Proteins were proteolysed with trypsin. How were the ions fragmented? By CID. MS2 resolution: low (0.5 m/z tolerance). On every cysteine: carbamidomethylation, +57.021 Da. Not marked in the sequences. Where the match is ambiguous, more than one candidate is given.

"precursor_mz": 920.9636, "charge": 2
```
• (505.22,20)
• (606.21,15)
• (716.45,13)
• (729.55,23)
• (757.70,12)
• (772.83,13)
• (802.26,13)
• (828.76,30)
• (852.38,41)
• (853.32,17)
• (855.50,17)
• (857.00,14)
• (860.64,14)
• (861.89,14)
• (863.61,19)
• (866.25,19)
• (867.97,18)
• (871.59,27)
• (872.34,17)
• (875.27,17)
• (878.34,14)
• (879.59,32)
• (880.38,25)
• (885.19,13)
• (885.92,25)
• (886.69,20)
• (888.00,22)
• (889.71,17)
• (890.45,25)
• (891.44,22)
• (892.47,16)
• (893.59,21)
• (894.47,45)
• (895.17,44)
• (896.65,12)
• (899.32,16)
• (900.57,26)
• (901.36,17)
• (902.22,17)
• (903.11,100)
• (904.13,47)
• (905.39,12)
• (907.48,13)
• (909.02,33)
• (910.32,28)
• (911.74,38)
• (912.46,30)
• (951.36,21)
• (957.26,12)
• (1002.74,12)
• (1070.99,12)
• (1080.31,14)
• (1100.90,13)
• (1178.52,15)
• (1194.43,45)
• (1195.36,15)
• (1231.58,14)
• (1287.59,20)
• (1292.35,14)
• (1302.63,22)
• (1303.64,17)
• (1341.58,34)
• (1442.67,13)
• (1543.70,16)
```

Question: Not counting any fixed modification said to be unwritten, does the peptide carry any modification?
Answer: None to report.

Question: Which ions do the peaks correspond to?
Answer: 505.22 y4, 606.21 y5 +T, 852.38 y7 +DM, 951.36 y8 +V, 1080.31 y9 +E, 1194.43 y10 +N, 1341.58 y11 +F, 1442.67 y12 +T, 1543.70 y13 +T, 890.45 b8, 872.34 b8-18, 911.74 prec-18^2+, 853.32 y7 isotope, 1195.36 y10 isotope

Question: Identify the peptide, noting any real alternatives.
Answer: {"ALLTTFNEVDMTNLMK": "99%"}

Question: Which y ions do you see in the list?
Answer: y4, y5, y7, y8, y9, y10, y11, y12 and y13.